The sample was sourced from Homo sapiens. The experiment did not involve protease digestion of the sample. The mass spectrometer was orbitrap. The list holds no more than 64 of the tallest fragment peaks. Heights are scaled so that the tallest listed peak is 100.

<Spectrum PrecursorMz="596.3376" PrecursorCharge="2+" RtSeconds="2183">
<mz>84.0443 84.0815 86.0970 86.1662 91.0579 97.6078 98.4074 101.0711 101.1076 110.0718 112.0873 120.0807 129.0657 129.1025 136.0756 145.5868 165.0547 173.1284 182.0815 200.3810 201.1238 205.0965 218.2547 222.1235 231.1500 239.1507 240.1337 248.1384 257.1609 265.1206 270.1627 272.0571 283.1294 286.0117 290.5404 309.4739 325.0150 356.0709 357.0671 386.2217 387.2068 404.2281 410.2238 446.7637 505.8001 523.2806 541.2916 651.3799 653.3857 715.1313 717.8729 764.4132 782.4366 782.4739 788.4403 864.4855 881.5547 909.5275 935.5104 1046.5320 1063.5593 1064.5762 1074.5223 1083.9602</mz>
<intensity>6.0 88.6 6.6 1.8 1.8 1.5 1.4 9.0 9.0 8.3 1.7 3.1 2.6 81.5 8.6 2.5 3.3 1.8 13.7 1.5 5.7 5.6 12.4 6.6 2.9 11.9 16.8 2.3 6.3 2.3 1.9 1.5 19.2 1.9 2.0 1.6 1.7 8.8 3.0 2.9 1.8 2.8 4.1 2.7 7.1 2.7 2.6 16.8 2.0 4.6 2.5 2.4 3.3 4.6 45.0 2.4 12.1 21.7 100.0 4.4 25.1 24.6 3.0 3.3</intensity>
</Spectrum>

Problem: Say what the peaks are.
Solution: y1 (182.0815), y2 (283.1294), y5 (651.3799), y6 (788.4403), y7 (935.5104), y8 (1063.5593), b2 (257.1609), b3 (404.2281), b4 (541.2916), b7 (909.5275), b8++ (505.8001), y2-H2O (265.1206), y8-NH3 (1046.5320), b2-H2O (239.1507), b2-NH3 (240.1337), b3-H2O (386.2217), b3-NH3 (387.2068), b4-H2O (523.2806), b7-NH3++ (446.7637), a1 (101.1076), internal VT-CO (173.1284), internal VT (201.1238), imm Q-NH3 (84.0443), imm K-NH3 (84.0815), imm L/I (86.0970), imm Q (101.0711), imm H (110.0718), imm R-NH3 (112.0873), imm F (120.0807), imm Y (136.0756)

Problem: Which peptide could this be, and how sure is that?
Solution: KQFHRIVTY [99%]